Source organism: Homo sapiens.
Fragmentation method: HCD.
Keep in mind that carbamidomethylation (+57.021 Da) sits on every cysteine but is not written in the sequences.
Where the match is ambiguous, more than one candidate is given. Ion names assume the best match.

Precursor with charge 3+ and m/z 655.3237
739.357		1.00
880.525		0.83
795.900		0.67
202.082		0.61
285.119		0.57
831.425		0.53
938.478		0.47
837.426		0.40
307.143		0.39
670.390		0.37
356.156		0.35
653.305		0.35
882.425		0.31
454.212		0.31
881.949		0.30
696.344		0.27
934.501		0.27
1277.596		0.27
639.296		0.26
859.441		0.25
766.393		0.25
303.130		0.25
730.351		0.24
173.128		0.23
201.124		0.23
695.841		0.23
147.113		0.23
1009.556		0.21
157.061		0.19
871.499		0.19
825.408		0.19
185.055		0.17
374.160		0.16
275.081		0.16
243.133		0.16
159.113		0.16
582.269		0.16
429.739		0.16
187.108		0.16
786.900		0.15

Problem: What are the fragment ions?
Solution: 147.11: y1; 173.13: int(IS-CO); 185.06: b2-NH3; 201.12: int(IS); 202.08: b2; 285.12: b3-H2O; 303.13: b3; 307.14: y2; 356.16: b4-H2O; 454.21: y3; 582.27: y4; 639.30: y11^2+; 653.31: y5; 695.84: y12^2+; 696.34: y12^2+ M+1; 730.35: y13-H2O^2+; 739.36: y13^2+; 766.39: y6; 786.90: y14-H2O^2+; 795.90: y14^2+; 831.43: y15^2+; 837.43: y7; 881.95: y16^2+; 938.48: y8; 1277.60: y11

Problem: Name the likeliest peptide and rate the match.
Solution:
1. SNTAISISDHTALAQFCK (0.99)

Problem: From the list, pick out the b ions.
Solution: b2 and b3.